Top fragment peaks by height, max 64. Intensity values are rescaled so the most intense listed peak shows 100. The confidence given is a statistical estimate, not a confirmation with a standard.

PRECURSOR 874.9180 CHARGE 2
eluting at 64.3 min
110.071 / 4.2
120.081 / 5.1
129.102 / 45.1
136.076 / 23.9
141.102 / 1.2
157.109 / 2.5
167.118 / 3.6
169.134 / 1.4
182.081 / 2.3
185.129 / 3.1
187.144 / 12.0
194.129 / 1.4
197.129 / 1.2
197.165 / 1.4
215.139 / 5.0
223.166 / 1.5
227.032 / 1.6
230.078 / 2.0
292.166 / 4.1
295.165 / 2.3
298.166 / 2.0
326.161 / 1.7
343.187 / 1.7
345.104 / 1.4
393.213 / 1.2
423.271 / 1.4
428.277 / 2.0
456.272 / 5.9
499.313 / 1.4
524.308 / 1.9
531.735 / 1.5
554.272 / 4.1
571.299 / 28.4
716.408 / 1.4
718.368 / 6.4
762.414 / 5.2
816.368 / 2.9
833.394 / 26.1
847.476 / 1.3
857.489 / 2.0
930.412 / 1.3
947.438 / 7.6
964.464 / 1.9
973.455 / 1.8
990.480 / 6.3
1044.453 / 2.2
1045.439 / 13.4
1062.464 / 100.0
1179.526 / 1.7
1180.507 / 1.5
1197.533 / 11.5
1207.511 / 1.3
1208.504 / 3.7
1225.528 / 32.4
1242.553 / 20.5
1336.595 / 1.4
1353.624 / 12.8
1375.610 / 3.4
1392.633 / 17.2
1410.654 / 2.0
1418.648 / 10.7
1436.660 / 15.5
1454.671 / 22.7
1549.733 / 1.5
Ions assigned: immonium F 120.08, immonium Y 136.08, y1 182.08, int(TL-CO) 187.14, int(TL-H2O) 197.13, int(TL) 215.14, int(DN) 230.08, int(YK) 292.17, y2 295.17, b2-NH3 326.16, b2 343.19, int(DND) 345.10, int(YKT) 393.21, a3 428.28, b3 456.27, y4 524.31, b8^2+ 531.74, b4-NH3 554.27, b4 571.30, b5 718.37, b6-NH3 816.37, b6 833.39, b7-NH3 930.41, b7 947.44, b8-H2O 1044.45, b8-NH3 1045.44, b8 1062.46, a9 1197.53, b9-H2O 1207.51, b9-NH3 1208.50, b9 1225.53, b10-NH3 1336.60, b10 1353.62, b11-H2O 1436.66, b11 1454.67, b12-H2O 1549.73
Match: RWIDFDNDYKTLY
Conf.: 0.99
Modifications: none; Molecular formula: C82H113N19O24; Precursor error: +0.5 ppm; Bonds covered: 11 of 12; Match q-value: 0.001; Protein's organism: Homo sapiens

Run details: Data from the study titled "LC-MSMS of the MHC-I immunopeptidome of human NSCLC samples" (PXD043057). Material from Homo sapiens was analysed. Recorded for this sample: material: lung tumor tissue; clinical group: non-small cell lung carcinoma; extract: MHC class I immunoprecipitation (W6/32), eluted peptides. These peptides were analyzed without prior protease digestion. Instrument used: orbitrap.